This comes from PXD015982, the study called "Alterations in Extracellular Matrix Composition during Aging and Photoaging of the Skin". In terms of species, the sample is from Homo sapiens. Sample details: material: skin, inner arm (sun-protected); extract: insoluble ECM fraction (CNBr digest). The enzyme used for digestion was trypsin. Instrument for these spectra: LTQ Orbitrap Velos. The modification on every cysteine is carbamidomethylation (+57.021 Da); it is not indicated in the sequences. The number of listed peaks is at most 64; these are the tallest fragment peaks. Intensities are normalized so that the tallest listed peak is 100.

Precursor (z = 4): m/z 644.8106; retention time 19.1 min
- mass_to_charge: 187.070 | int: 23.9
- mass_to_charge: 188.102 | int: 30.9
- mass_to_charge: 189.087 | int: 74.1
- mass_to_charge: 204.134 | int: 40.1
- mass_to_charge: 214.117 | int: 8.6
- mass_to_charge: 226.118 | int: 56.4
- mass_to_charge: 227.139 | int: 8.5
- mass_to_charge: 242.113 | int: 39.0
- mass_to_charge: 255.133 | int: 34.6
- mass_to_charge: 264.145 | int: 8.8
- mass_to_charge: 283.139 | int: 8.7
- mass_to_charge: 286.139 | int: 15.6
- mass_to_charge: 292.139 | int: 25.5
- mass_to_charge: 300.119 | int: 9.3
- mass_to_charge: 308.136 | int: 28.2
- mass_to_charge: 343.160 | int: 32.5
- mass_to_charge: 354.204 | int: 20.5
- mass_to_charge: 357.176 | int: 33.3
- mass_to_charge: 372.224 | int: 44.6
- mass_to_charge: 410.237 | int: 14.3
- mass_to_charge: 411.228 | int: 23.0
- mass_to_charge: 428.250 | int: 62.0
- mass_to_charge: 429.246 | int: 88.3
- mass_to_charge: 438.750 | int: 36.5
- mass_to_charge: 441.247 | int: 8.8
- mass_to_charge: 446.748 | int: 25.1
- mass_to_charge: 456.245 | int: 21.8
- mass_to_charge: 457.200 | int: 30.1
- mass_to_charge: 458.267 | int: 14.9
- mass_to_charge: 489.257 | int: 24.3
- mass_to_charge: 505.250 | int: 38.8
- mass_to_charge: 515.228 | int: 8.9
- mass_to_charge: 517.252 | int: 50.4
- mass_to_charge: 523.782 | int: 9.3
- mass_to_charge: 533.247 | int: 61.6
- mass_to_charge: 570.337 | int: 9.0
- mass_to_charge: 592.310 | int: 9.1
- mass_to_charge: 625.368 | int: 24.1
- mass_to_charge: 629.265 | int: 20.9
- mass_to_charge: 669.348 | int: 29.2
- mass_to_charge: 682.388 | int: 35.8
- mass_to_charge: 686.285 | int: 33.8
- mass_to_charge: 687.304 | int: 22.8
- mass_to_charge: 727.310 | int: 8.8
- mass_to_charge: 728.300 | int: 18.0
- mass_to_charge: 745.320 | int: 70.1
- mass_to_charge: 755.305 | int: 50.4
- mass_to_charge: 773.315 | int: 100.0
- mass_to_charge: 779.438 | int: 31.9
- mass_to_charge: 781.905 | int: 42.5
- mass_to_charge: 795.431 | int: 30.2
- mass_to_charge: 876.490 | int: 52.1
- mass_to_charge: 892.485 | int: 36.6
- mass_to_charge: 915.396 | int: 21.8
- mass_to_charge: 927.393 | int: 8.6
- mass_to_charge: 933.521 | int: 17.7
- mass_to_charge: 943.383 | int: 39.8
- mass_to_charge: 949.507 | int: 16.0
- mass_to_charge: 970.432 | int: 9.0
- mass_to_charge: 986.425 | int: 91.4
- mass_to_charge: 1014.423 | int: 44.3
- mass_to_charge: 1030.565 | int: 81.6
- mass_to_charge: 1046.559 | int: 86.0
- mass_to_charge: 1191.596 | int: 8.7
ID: GDRGENGSP(ox)GAPGAPGHPGPP(ox)GPVGPAGK (prob. 40%); GDRGENGSP(ox)GAPGAPGHP(ox)GPPGPVGPAGK (prob. 25%)
Fragment matches (top candidate): b(8) = 773.32, a(11) = 986.43, y(5) = 429.25, y(12) = 1046.56, a(8) = 745.32, int. GAP = 226.12, int. PGAPGH = 517.25, b(8)-H2O = 755.31, y(4) = 372.22, b(11) = 1014.42, y(18)++ = 781.91, y(2) = 204.13, b(10) = 943.38, int. P(ox)GA = 242.11, y(10) = 892.49, y(8) = 682.39, b(7) = 686.29, y(9) = 795.43, y(15)++ = 669.35, int. PGH = 292.14, y(10)++ = 446.75, y(17)+++ = 489.26, y(7) = 625.37, a(10) = 915.40, b(6) = 629.27, y(11) = 949.51, y(12)++ = 523.78, y(13)++ = 592.31, int. GAPG = 283.14